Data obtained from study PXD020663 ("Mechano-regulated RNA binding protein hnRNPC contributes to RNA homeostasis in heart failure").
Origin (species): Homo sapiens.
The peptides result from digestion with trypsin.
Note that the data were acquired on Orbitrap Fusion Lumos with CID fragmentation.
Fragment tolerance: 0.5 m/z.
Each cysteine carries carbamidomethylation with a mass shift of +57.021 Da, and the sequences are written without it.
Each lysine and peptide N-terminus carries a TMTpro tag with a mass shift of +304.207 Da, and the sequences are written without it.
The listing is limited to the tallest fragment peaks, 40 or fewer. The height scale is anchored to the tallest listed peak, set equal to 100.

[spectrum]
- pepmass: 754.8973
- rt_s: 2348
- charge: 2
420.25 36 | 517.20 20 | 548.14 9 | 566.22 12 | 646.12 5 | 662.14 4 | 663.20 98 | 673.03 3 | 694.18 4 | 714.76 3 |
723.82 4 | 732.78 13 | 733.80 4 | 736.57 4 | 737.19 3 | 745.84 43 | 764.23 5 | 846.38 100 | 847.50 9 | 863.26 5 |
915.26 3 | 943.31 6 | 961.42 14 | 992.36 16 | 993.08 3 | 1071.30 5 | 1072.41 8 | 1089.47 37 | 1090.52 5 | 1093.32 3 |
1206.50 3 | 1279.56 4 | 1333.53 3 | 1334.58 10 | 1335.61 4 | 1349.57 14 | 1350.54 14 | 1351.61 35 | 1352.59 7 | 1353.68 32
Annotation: 517.20 y4, 846.38 y7 +TVE, 961.42 y8 +N[Deamidated], 1089.47 y9 +Q, 420.25 b1 +D, 548.14 b2 +Q, 663.20 b3 +N[Deamidated], 764.23 b4 +T, 863.26 b5 +V, 992.36 b6 +E, 1093.32 b7 +T, 1206.50 b8 +L, 1334.58 b9 +Q, 943.31 y8-H2O, 1072.41 y9-NH3, 745.84 precursor-H2O++, 847.50 y7 13C, 1090.52 y9 13C, 1335.61 b9 13C
Best match: DQN[Deamidated]TVETLQR [98%]
PTMs: deamidation on N3 | Formula: C56[13C]7H106N16[15N]2O24 | Calculated monoisotopic mass: 1507.7803 Da | Backbone bonds with an ion: 9 of 9 | From protein: Spectrin beta chain, non-erythrocytic 1 (SPTBN1, Q01082) | Position in protein: 1835-1844 | Precursor neutral mass: 1507.780 Da